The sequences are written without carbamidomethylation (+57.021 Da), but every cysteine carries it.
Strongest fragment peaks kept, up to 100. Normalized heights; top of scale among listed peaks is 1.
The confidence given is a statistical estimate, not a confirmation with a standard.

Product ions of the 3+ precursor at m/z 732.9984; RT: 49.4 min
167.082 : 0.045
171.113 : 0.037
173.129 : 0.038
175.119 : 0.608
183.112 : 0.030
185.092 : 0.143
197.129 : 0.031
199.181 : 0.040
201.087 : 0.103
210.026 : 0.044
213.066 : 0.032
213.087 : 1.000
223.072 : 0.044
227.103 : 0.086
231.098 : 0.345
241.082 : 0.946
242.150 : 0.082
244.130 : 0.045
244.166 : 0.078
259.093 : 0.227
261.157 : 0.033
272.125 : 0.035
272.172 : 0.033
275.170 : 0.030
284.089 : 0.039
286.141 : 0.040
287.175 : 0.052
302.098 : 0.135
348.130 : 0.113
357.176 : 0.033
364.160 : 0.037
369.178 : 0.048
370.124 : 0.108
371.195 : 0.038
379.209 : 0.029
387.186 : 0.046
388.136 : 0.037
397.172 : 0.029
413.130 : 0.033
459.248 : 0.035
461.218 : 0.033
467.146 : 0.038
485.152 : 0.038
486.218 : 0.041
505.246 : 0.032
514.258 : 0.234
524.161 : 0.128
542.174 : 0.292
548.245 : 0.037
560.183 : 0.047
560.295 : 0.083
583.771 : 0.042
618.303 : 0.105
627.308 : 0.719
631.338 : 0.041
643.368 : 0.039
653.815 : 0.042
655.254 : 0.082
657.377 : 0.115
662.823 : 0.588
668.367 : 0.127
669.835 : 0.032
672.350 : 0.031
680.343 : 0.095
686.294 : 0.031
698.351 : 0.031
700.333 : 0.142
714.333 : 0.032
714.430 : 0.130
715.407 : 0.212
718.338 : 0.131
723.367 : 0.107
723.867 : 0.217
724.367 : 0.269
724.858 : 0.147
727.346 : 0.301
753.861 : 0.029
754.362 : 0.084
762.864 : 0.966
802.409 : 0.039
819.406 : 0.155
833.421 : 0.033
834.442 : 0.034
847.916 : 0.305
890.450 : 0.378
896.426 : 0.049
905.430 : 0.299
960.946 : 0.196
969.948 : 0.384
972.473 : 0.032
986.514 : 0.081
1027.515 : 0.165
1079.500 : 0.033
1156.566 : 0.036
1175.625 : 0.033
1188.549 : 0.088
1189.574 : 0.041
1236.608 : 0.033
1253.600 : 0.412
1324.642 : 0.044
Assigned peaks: 171.113 GL internal, 175.119 y1, 201.087 AE internal, 227.103 PE internal, 231.098 a2, 241.082 b2-18, 242.150 GLA internal, 259.093 b2, 272.125 AEA internal, 284.089 EDG-18 internal, 286.141 DGL internal, 302.098 EDG internal, 357.176 DGLA internal, 364.160 PEH internal, 369.178 AEAP internal, 370.124 b3-18, 371.195 GLAE internal, 388.136 b3, 459.248 y3, 485.152 b4-18, 514.258 y9^2, 542.174 b5-18, 560.183 b5, 560.295 y4, 618.303 y11-18^2, 627.308 y11^2, 631.338 y5, 653.815 y12-18^2, 655.254 b6-18, 662.823 y12^2, 718.338 y13-18^2, 727.346 y13^2, 753.861 y14-18^2, 762.864 y14^2, 819.406 y15^2, 833.421 y7, 847.916 y16^2, 890.450 y8, 896.426 y17-18^2, 905.430 y17^2, 960.946 y18-18^2, 969.948 y18^2, 1027.515 y9, 1253.600 y11, 1324.642 y12
Interpretation: (ac)-SEEDGLAEAPEHGTTATFHR (prob. 75%); or another sequence or form (prob. 25%)

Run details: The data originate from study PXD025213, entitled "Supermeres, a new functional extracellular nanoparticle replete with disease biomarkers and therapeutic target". Taxonomy: Homo sapiens. The digesting enzyme was trypsin. Spectra from Q Exactive Plus, fragmentation method HCD.